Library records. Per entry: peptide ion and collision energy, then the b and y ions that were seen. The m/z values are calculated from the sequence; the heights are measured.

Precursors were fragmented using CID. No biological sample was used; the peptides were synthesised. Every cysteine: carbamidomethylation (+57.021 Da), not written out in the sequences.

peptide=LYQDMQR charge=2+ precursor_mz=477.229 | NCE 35
Mz: 175.119 | intensity: 4 | ion: y1 / Mz: 275.126 | intensity: 1 | ion: y4++ / Mz: 277.155 | intensity: 26 | ion: b2 / Mz: 303.178 | intensity: 5 | ion: y2 / Mz: 339.155 | intensity: 9 | ion: y5++ / Mz: 405.213 | intensity: 8 | ion: b3 / Mz: 420.687 | intensity: 9 | ion: y6++ / Mz: 434.218 | intensity: 6 | ion: y3 /
Mz: 520.240 | intensity: 4 | ion: b4 / Mz: 549.245 | intensity: 27 | ion: y4 / Mz: 651.281 | intensity: 2 | ion: b5 / Mz: 677.304 | intensity: 100 | ion: y5 / Mz: 779.339 | intensity: 3 | ion: b6 / Mz: 840.367 | intensity: 7 | ion: y6

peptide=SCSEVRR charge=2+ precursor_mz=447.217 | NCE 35
Mz: 175.119 | intensity: 51 | ion: y1 / Mz: 248.070 | intensity: 38 | ion: b2 / Mz: 280.169 | intensity: 4 | ion: y4++ / Mz: 323.685 | intensity: 29 | ion: y5++ / Mz: 331.220 | intensity: 10 | ion: y2 / Mz: 335.102 | intensity: 10 | ion: b3 / Mz: 360.161 | intensity: 8 | ion: b6++ / Mz: 403.701 | intensity: 25 | ion: y6++ /
Mz: 430.288 | intensity: 100 | ion: y3 / Mz: 464.145 | intensity: 6 | ion: b4 / Mz: 559.331 | intensity: 9 | ion: y4 / Mz: 646.363 | intensity: 19 | ion: y5 / Mz: 719.314 | intensity: 65 | ion: b6 / Mz: 806.394 | intensity: 1 | ion: y6

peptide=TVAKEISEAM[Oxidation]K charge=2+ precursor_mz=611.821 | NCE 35
Mz: 201.123 | intensity: 9 | ion: b2 / Mz: 265.153 | intensity: 1 | ion: b5++ / Mz: 272.160 | intensity: 5 | ion: b3 / Mz: 291.134 | intensity: 1 | ion: y5++ / Mz: 294.148 | intensity: 5 | ion: y2 / Mz: 365.185 | intensity: 13 | ion: y3 / Mz: 365.211 | intensity: 13 | ion: b7++ / Mz: 400.255 | intensity: 5 | ion: b4 /
Mz: 412.197 | intensity: 1 | ion: y7++ / Mz: 429.732 | intensity: 2 | ion: b8++ / Mz: 465.251 | intensity: 2 | ion: b9++ / Mz: 476.244 | intensity: 15 | ion: y8++ / Mz: 494.228 | intensity: 10 | ion: y4 / Mz: 511.763 | intensity: 100 | ion: y9++ / Mz: 529.298 | intensity: 21 | ion: b5 / Mz: 538.768 | intensity: 2 | ion: b10++ /
Mz: 561.297 | intensity: 6 | ion: y10++ / Mz: 581.260 | intensity: 36 | ion: y5 / Mz: 642.382 | intensity: 16 | ion: b6 / Mz: 694.344 | intensity: 28 | ion: y6 / Mz: 729.414 | intensity: 7 | ion: b7 / Mz: 823.387 | intensity: 53 | ion: y7 / Mz: 858.457 | intensity: 9 | ion: b8 / Mz: 929.494 | intensity: 37 | ion: b9 /
Mz: 951.482 | intensity: 12 | ion: y8 / Mz: 1022.519 | intensity: 26 | ion: y9 / Mz: 1076.529 | intensity: 17 | ion: b10 / Mz: 1121.587 | intensity: 1 | ion: y10

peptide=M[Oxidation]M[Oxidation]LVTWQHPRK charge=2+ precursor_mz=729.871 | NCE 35
Mz: 295.078 | intensity: 9 | ion: b2 / Mz: 303.214 | intensity: 4 | ion: y2 / Mz: 333.196 | intensity: 1 | ion: y5++ / Mz: 400.267 | intensity: 33 | ion: y3 / Mz: 408.162 | intensity: 9 | ion: b3 / Mz: 426.235 | intensity: 2 | ion: y6++ / Mz: 476.759 | intensity: 2 | ion: y7++ / Mz: 507.231 | intensity: 12 | ion: b4 /
Mz: 526.293 | intensity: 3 | ion: y8++ / Mz: 530.241 | intensity: 1 | ion: b8++ / Mz: 537.326 | intensity: 25 | ion: y4 / Mz: 582.835 | intensity: 4 | ion: y9++ / Mz: 608.278 | intensity: 4 | ion: b5 / Mz: 656.353 | intensity: 5 | ion: y10++ / Mz: 656.818 | intensity: 17 | ion: b10++ / Mz: 665.384 | intensity: 100 | ion: y5 /
Mz: 794.358 | intensity: 4 | ion: b6 / Mz: 851.464 | intensity: 12 | ion: y6 / Mz: 922.416 | intensity: 5 | ion: b7 / Mz: 952.511 | intensity: 32 | ion: y7 / Mz: 1051.580 | intensity: 13 | ion: y8 / Mz: 1059.475 | intensity: 22 | ion: b8 / Mz: 1156.528 | intensity: 1 | ion: b9 / Mz: 1164.664 | intensity: 7 | ion: y9 /
Mz: 1311.699 | intensity: 1 | ion: y10 / Mz: 1312.629 | intensity: 1 | ion: b10

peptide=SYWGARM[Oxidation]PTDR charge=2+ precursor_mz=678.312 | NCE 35
Mz: 251.103 | intensity: 3 | ion: b2 / Mz: 290.146 | intensity: 5 | ion: y2 / Mz: 318.145 | intensity: 1 | ion: y5++ / Mz: 361.174 | intensity: 1 | ion: b6++ / Mz: 391.194 | intensity: 1 | ion: y3 / Mz: 396.195 | intensity: 1 | ion: y6++ / Mz: 431.714 | intensity: 2 | ion: y7++ / Mz: 434.692 | intensity: 2 | ion: b7++ /
Mz: 437.182 | intensity: 7 | ion: b3 / Mz: 460.224 | intensity: 6 | ion: y8++ / Mz: 483.219 | intensity: 2 | ion: b8++ / Mz: 488.246 | intensity: 32 | ion: y4 / Mz: 494.203 | intensity: 8 | ion: b4 / Mz: 553.264 | intensity: 11 | ion: y9++ / Mz: 565.241 | intensity: 4 | ion: b5 / Mz: 591.256 | intensity: 4 | ion: b10++ /
Mz: 635.282 | intensity: 19 | ion: y5 / Mz: 721.342 | intensity: 19 | ion: b6 / Mz: 862.420 | intensity: 1 | ion: y7 / Mz: 868.377 | intensity: 18 | ion: b7 / Mz: 919.441 | intensity: 1 | ion: y8 / Mz: 965.430 | intensity: 1 | ion: b8 / Mz: 1066.477 | intensity: 4 | ion: b9 / Mz: 1105.521 | intensity: 1 | ion: y9 /
Mz: 1181.504 | intensity: 100 | ion: b10

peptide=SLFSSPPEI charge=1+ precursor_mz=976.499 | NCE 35
Mz: 348.192 | intensity: 1 | ion: b3 / Mz: 358.197 | intensity: 5 | ion: y3 / Mz: 435.224 | intensity: 1 | ion: b4 / Mz: 455.250 | intensity: 100 | ion: y4 / Mz: 522.256 | intensity: 1 | ion: b5 / Mz: 542.282 | intensity: 9 | ion: y5 / Mz: 619.309 | intensity: 2 | ion: b6 / Mz: 629.314 | intensity: 3 | ion: y6 /
Mz: 716.361 | intensity: 1 | ion: b7 / Mz: 776.383 | intensity: 6 | ion: y7 / Mz: 845.404 | intensity: 10 | ion: b8 / Mz: 889.467 | intensity: 1 | ion: y8

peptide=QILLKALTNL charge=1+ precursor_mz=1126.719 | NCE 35
Mz: 347.193 | intensity: 1 | ion: y3 / Mz: 355.234 | intensity: 9 | ion: b3 / Mz: 468.318 | intensity: 16 | ion: b4 / Mz: 531.314 | intensity: 3 | ion: y5 / Mz: 596.413 | intensity: 16 | ion: b5 / Mz: 659.409 | intensity: 35 | ion: y6 / Mz: 667.450 | intensity: 31 | ion: b6 / Mz: 772.493 | intensity: 22 | ion: y7 /
Mz: 780.534 | intensity: 79 | ion: b7 / Mz: 881.582 | intensity: 55 | ion: b8 / Mz: 885.577 | intensity: 17 | ion: y8 / Mz: 995.625 | intensity: 100 | ion: b9 / Mz: 998.661 | intensity: 2 | ion: y9

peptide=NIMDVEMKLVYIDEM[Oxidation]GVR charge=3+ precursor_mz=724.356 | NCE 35
Mz: 228.134 | intensity: 3 | ion: b2 / Mz: 239.626 | intensity: 1 | ion: y4++ / Mz: 274.187 | intensity: 1 | ion: y2 / Mz: 304.147 | intensity: 1 | ion: y5++ / Mz: 331.209 | intensity: 4 | ion: y3 / Mz: 359.175 | intensity: 3 | ion: b3 / Mz: 361.661 | intensity: 1 | ion: y6++ / Mz: 418.203 | intensity: 5 | ion: y7++ /
Mz: 474.202 | intensity: 3 | ion: b4 / Mz: 478.244 | intensity: 5 | ion: y4 / Mz: 481.228 | intensity: 4 | ion: b8++ / Mz: 499.734 | intensity: 14 | ion: y8++ / Mz: 537.770 | intensity: 4 | ion: b9++ / Mz: 549.268 | intensity: 4 | ion: y9++ / Mz: 573.270 | intensity: 12 | ion: b5 / Mz: 587.304 | intensity: 11 | ion: b10++ /
Mz: 605.810 | intensity: 3 | ion: y10++ / Mz: 607.287 | intensity: 9 | ion: y5 / Mz: 668.836 | intensity: 14 | ion: b11++ / Mz: 669.858 | intensity: 12 | ion: y11++ / Mz: 702.313 | intensity: 29 | ion: b6 / Mz: 725.378 | intensity: 1 | ion: b12++ / Mz: 735.378 | intensity: 2 | ion: y12++ / Mz: 782.891 | intensity: 3 | ion: b13++ /
Mz: 799.899 | intensity: 6 | ion: y13++ / Mz: 833.353 | intensity: 3 | ion: b7 / Mz: 835.398 | intensity: 16 | ion: y7 / Mz: 847.412 | intensity: 5 | ion: b14++ / Mz: 849.434 | intensity: 6 | ion: y14++ / Mz: 906.947 | intensity: 20 | ion: y15++ / Mz: 920.930 | intensity: 50 | ion: b15++ / Mz: 949.441 | intensity: 7 | ion: b16++ /
Mz: 961.448 | intensity: 4 | ion: b8 / Mz: 972.467 | intensity: 100 | ion: y16++ / Mz: 998.461 | intensity: 35 | ion: y8 / Mz: 1029.009 | intensity: 2 | ion: y17++ / Mz: 1074.532 | intensity: 10 | ion: b9 / Mz: 1097.530 | intensity: 3 | ion: y9 / Mz: 1173.601 | intensity: 9 | ion: b10 / Mz: 1210.614 | intensity: 1 | ion: y10 /
Mz: 1336.664 | intensity: 4 | ion: b11 / Mz: 1338.709 | intensity: 1 | ion: y11 / Mz: 1449.748 | intensity: 2 | ion: b12

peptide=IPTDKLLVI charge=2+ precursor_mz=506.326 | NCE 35
Mz: 211.144 | intensity: 5 | ion: b2 / Mz: 231.170 | intensity: 5 | ion: y2 / Mz: 278.160 | intensity: 1 | ion: b5++ / Mz: 312.192 | intensity: 1 | ion: b3 / Mz: 334.703 | intensity: 1 | ion: b6++ / Mz: 344.254 | intensity: 1 | ion: y3 / Mz: 350.734 | intensity: 1 | ion: y6++ / Mz: 391.245 | intensity: 2 | ion: b7++ /
Mz: 401.258 | intensity: 2 | ion: y7++ / Mz: 427.219 | intensity: 37 | ion: b4 / Mz: 440.779 | intensity: 41 | ion: b8++ / Mz: 449.784 | intensity: 100 | ion: y8++ / Mz: 457.338 | intensity: 2 | ion: y4 / Mz: 555.314 | intensity: 2 | ion: b5 / Mz: 585.433 | intensity: 1 | ion: y5 / Mz: 668.398 | intensity: 3 | ion: b6 /
Mz: 700.460 | intensity: 2 | ion: y6 / Mz: 781.482 | intensity: 9 | ion: b7 / Mz: 801.508 | intensity: 14 | ion: y7 / Mz: 880.550 | intensity: 17 | ion: b8 / Mz: 898.561 | intensity: 9 | ion: y8

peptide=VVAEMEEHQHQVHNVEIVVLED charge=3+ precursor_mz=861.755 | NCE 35
Mz: 263.087 | intensity: 31 | ion: y2 / Mz: 376.171 | intensity: 100 | ion: y3 / Mz: 399.224 | intensity: 3 | ion: b4 / Mz: 463.208 | intensity: 1 | ion: b8++ / Mz: 475.240 | intensity: 73 | ion: y4 / Mz: 527.237 | intensity: 3 | ion: b9++ / Mz: 530.264 | intensity: 1 | ion: b5 / Mz: 574.308 | intensity: 45 | ion: y5 /
Mz: 583.806 | intensity: 4 | ion: y10++ / Mz: 595.767 | intensity: 1 | ion: b10++ / Mz: 633.340 | intensity: 58 | ion: y11++ / Mz: 659.796 | intensity: 14 | ion: b11++ / Mz: 687.392 | intensity: 21 | ion: y6 / Mz: 697.370 | intensity: 5 | ion: y12++ / Mz: 709.330 | intensity: 18 | ion: b12++ / Mz: 765.899 | intensity: 22 | ion: y13++ /
Mz: 788.349 | intensity: 11 | ion: b7 / Mz: 816.435 | intensity: 42 | ion: y7 / Mz: 829.928 | intensity: 34 | ion: y14++ / Mz: 834.881 | intensity: 47 | ion: b14++ / Mz: 884.415 | intensity: 98 | ion: b15++ / Mz: 898.458 | intensity: 1 | ion: y15++ / Mz: 915.503 | intensity: 3 | ion: y8 / Mz: 925.408 | intensity: 10 | ion: b8 /
Mz: 962.979 | intensity: 11 | ion: y16++ / Mz: 1027.500 | intensity: 3 | ion: y17++ / Mz: 1029.546 | intensity: 4 | ion: y9 / Mz: 1053.467 | intensity: 4 | ion: b9 / Mz: 1166.605 | intensity: 7 | ion: y10 / Mz: 1190.526 | intensity: 6 | ion: b10 / Mz: 1265.674 | intensity: 1 | ion: y11 / Mz: 1318.584 | intensity: 4 | ion: b11 /
Mz: 1393.732 | intensity: 1 | ion: y12 / Mz: 1417.653 | intensity: 12 | ion: b12 / Mz: 1554.712 | intensity: 2 | ion: b13 / Mz: 1668.755 | intensity: 1 | ion: b14

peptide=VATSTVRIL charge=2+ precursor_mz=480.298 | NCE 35
Mz: 171.113 | intensity: 24 | ion: b2 / Mz: 245.186 | intensity: 17 | ion: y2 / Mz: 272.160 | intensity: 23 | ion: b3 / Mz: 301.205 | intensity: 1 | ion: y5++ / Mz: 358.208 | intensity: 14 | ion: b7++ / Mz: 359.193 | intensity: 7 | ion: b4 / Mz: 395.245 | intensity: 51 | ion: y7++ / Mz: 401.287 | intensity: 51 | ion: y3 /
Mz: 414.751 | intensity: 68 | ion: b8++ / Mz: 460.240 | intensity: 20 | ion: b5 / Mz: 500.355 | intensity: 64 | ion: y4 / Mz: 559.309 | intensity: 9 | ion: b6 / Mz: 601.403 | intensity: 37 | ion: y5 / Mz: 688.435 | intensity: 44 | ion: y6 / Mz: 715.410 | intensity: 30 | ion: b7 / Mz: 789.483 | intensity: 100 | ion: y7 /
Mz: 828.494 | intensity: 28 | ion: b8 / Mz: 860.520 | intensity: 6 | ion: y8

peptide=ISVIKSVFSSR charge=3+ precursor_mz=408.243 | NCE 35
Mz: 175.095 | intensity: 1 | ion: y3++ / Mz: 175.119 | intensity: 1 | ion: y1 / Mz: 201.123 | intensity: 12 | ion: b2 / Mz: 248.629 | intensity: 4 | ion: y4++ / Mz: 262.151 | intensity: 1 | ion: y2 / Mz: 271.189 | intensity: 1 | ion: b5++ / Mz: 298.164 | intensity: 3 | ion: y5++ / Mz: 300.192 | intensity: 1 | ion: b3 /
Mz: 341.680 | intensity: 3 | ion: y6++ / Mz: 349.183 | intensity: 6 | ion: y3 / Mz: 364.239 | intensity: 2 | ion: b7++ / Mz: 413.276 | intensity: 1 | ion: b4 / Mz: 437.773 | intensity: 1 | ion: b8++ / Mz: 462.269 | intensity: 19 | ion: y8++ / Mz: 481.289 | intensity: 1 | ion: b9++ / Mz: 496.251 | intensity: 8 | ion: y4 /
Mz: 511.803 | intensity: 100 | ion: y9++ / Mz: 524.805 | intensity: 1 | ion: b10++ / Mz: 541.371 | intensity: 1 | ion: b5 / Mz: 555.319 | intensity: 86 | ion: y10++ / Mz: 595.320 | intensity: 1 | ion: y5 / Mz: 628.403 | intensity: 1 | ion: b6 / Mz: 682.352 | intensity: 2 | ion: y6 / Mz: 727.471 | intensity: 2 | ion: b7 /
Mz: 810.447 | intensity: 1 | ion: y7 / Mz: 874.540 | intensity: 1 | ion: b8